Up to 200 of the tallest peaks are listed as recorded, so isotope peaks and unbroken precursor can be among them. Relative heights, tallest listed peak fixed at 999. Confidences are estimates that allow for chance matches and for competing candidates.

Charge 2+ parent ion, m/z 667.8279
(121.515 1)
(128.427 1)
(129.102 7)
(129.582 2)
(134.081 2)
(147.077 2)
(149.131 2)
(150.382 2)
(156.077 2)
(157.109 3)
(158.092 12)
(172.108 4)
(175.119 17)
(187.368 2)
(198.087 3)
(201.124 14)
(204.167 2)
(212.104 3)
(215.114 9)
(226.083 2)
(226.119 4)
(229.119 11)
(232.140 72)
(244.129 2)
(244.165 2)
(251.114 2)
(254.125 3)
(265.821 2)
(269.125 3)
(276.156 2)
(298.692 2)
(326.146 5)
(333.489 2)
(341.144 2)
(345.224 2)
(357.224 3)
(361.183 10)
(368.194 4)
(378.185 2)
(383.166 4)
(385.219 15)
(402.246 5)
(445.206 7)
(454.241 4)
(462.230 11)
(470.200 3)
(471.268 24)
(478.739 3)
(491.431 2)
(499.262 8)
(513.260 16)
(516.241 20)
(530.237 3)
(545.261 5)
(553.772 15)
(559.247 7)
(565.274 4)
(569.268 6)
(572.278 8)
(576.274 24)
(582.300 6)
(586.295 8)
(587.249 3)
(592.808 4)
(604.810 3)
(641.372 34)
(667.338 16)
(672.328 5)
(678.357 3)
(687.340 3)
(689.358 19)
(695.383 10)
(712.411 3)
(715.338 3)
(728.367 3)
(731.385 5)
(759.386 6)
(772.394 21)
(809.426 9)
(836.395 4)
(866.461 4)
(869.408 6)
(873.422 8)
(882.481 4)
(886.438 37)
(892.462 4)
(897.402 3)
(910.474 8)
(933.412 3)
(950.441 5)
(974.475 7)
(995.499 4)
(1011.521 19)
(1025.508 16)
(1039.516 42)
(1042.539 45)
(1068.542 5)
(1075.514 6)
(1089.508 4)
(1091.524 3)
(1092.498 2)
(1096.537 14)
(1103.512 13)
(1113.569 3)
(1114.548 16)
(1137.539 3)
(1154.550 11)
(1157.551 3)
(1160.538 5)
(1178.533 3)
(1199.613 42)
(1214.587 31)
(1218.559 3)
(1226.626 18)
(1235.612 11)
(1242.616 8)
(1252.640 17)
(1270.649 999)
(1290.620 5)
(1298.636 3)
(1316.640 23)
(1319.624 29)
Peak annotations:
y1+	175.119
y2+	232.140
y3+	361.183
y4+	462.230
y5+	576.274
y6+	689.358
y7+	836.395
y8+	950.441
y9++	553.772
b2+	229.119
b3+	385.219
b4+	499.262
b6+	759.386
b7+	873.422
b8+	974.475
b9+	1103.512
b10+	1160.538
y1-H2O+	157.109
y1-NH3+	158.092
y2-NH3+	215.114
y4-NH3+	445.206
y5-NH3+	559.247
y6-NH3+	672.328
y7-CH4SO+	772.394
y8-CH4SO+	886.438
y8-NH3+	933.412
y9-CH4SO+	1042.539
y9-NH3+	1089.508
y9-NH3++	545.261
y10-NH3+	1218.559
b3-NH3+	368.194
b5-CH4SO+	582.300
b6-CH4SO+	695.383
b7-CH4SO+	809.426
b8-CH4SO+	910.474
b8-H2O++	478.739
b9-CH4SO+	1039.516
b10-CH4SO+	1096.537
a2+	201.124
a3+	357.224
a4+	471.268
a6+	731.385
a9+	1075.514
Leading candidate: VERNM(+15.99)INTEGR (0.90)
Mods: oxidation on M5
Formula: C52H91N19O20S
Share of listed intensity explained: 27%
Backbone bonds with an ion: 9 of 10
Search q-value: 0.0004
Neutral mass: 1333.641 Da
Residues the ladder does not order: V1-E2

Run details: The sample was prepared from Caenorhabditis elegans. Sample conditions: strain: syp-4::ha(ie29); gfp::cosa-1(meIs8); genotype: HA-tagged SYP-4, GFP-tagged COSA-1; material: meiotic nuclei from germline; time: young adult (48 hours after L1); medium: peptone-enriched nematode growth medium with E. coli OP50; treatment: bait: anti-HA antibody (SYP-4::HA); extract: anti-HA immunoprecipitation, in-gel digestion. Protease for the digest: chymotrypsin.